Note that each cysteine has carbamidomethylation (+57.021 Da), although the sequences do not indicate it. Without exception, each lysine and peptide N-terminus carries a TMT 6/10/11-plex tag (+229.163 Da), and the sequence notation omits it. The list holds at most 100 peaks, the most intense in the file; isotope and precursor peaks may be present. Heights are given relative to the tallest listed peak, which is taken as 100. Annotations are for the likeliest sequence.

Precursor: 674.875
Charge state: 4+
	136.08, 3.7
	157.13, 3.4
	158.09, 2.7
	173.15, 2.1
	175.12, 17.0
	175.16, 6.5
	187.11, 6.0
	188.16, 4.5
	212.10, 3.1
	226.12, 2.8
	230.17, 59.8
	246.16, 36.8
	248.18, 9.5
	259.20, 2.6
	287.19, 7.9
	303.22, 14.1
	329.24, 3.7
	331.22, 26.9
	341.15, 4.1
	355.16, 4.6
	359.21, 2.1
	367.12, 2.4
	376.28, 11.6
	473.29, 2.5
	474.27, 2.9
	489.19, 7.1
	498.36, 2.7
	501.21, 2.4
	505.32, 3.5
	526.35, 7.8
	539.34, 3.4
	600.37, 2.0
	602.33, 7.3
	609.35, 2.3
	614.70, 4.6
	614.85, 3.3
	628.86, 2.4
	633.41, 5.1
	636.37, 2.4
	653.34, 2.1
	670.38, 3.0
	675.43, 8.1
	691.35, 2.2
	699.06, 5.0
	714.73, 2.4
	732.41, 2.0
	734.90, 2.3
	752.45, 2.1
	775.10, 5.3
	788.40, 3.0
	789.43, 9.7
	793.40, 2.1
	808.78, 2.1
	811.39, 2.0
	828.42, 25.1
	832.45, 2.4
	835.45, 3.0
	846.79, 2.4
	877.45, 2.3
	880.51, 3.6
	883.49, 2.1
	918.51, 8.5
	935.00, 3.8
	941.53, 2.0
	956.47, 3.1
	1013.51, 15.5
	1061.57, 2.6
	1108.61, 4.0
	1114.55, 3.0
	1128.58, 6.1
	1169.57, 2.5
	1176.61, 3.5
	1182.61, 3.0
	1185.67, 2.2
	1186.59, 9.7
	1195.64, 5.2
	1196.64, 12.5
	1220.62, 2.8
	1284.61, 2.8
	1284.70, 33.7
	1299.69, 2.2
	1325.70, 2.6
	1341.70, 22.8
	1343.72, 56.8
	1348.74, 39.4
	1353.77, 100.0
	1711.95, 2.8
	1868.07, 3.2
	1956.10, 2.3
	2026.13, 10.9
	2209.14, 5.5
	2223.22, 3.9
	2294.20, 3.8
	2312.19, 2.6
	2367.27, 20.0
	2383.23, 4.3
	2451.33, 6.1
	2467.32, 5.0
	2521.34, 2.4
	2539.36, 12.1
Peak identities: 175.12: y1, 246.16: y2, 474.27: y4, 602.33: y5, 828.42: y7, 1185.67: y8, 628.86: y9²⁺, 1353.77: y10, 734.90: y11²⁺, 609.35: y12³⁺, 2026.13: y14, 789.43: y17³⁺, 331.22: b1, 614.85: b7²⁺, 1343.72: b8, 699.06: b13³⁺, 2223.22: b14, 2451.33: b16, 158.09: y1-NH3, 811.39: y7-NH3, 653.34: b4-H2O, 1325.70: b8-H2O, 303.22: a1, 670.38: precursor-H2O⁴⁺, 1348.74: precursor²⁺, 226.12: internal PQ, 341.15: internal PQD, 355.16: internal PEQ, 473.29: internal KD, 526.35: internal PAK, 880.51: internal PAKPEQ, 230.17: intact tag
Likeliest peptide: TPQDAEKDPAKPEQVEAR
How sure: 99%
Calculated monoisotopic mass: 2695.4749 Da
Explained intensity: 57%
Cleavages seen: 12 of 17
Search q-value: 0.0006
Source protein: Perilipin-3 (Plin3, Q9DBG5)
Protein's organism: Mus musculus

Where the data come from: The sample was taken from Mus musculus. Digested with trypsin. Acquisition was done on Orbitrap Fusion Lumos.